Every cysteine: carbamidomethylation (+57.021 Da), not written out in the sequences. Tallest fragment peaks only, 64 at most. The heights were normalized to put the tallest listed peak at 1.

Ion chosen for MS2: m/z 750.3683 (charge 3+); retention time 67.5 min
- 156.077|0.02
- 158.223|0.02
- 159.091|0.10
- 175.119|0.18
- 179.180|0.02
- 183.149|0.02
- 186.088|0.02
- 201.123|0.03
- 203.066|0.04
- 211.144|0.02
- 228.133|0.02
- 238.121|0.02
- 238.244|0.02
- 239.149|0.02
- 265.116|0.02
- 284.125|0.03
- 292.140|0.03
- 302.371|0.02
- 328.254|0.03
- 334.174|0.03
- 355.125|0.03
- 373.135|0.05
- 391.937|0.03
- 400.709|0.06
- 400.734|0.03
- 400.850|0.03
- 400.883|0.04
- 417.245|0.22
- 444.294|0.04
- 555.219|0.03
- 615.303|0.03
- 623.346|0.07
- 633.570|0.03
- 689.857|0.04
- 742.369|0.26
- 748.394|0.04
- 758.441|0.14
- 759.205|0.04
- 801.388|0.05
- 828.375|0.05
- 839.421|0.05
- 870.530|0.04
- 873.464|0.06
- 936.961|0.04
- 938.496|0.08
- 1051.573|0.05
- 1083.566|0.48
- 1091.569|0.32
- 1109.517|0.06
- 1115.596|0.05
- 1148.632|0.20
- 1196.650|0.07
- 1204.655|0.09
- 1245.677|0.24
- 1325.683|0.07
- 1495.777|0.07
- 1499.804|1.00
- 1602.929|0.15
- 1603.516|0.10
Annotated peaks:
| m/z | ion |
|---|---|
| 1091.569 | y_9+ |
| 175.119 | y_1+ |
| 1204.655 | y_10+ |
| 1495.777 | y_13+ |
| 373.135 | b_4-H2O+ |
| 748.394 | y_13++ |
| 203.066 | b_2+ |
| 444.294 | y_4+ |
Putative peptide: SDSTVYTPGHLCCTLIGIVR
How sure: 90%
Modified residues: only the fixed ones
Calculated monoisotopic mass: 2248.0980 Da
Precursor mass error: -6.6 ppm
Explained intensity: 16%
Cleavages seen: 6 of 19
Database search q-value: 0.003
Residues whose order the peaks leave open: S1-D2, S3-T7, P8-H10, C12-I16, G17-V19
Apparently also in the isolation window: VRELEDLLDLER (2+), giving y_3+ 417.245, b_6+ 742.369, y_6+ 758.441, y_7+ 873.464, b_9+ 1083.566, y_9+ 1115.596, b_10+ 1196.650

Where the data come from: The sample originates from Schistosoma mansoni. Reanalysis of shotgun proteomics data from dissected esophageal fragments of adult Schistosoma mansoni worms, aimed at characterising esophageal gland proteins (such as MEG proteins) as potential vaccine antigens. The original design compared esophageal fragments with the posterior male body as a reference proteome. Recorded for this sample: material: esophageal fragment of adult worm; time: adult, 45 days after mouse infection. The enzyme used for digestion was trypsin. Measured on Q Exactive HF.